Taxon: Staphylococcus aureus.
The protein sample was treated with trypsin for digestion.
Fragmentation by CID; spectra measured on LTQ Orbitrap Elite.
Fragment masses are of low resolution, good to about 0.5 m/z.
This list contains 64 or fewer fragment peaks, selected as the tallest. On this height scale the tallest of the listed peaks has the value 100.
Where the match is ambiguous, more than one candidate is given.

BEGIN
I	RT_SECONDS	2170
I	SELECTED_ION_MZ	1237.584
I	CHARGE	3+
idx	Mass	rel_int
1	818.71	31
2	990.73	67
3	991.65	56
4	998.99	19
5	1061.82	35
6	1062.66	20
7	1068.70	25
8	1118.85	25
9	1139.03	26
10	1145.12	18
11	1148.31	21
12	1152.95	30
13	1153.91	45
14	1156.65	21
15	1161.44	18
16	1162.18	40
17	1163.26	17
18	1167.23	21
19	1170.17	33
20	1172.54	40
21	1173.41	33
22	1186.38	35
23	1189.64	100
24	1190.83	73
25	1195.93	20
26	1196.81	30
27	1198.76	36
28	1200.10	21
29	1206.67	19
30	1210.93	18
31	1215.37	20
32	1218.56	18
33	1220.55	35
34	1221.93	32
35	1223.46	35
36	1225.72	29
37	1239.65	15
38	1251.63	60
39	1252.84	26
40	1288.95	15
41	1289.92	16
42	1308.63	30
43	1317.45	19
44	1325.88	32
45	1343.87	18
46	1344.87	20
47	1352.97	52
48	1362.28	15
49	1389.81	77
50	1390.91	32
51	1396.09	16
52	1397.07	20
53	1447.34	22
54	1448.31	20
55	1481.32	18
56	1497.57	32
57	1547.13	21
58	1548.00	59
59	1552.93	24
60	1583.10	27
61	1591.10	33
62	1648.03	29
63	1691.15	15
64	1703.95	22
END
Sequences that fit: {"VSGSSNSTSNSSRPSTNSGGGSYYTVQAGDSLSLIASK": 0.90}
Modifications: none
Share of listed intensity explained: 37%
Cleavages seen: 13 of 37
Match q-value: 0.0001
Ions assigned:
818.71	y8
990.73	y10
1061.82	y11
1062.66	y11 M+1
1139.03	y23^2
1189.64	y12
1190.83	y12 M+1
1251.63	b13
1288.95	y13
1308.63	y26^2
1325.88	b27^2
1389.81	y14 or b29^2
1396.09	y28^2
1447.34	b30^2
1547.13	y31^2 or b32^2
1552.93	y15
1591.10	b33^2
1691.15	y34^2
1703.95	b35^2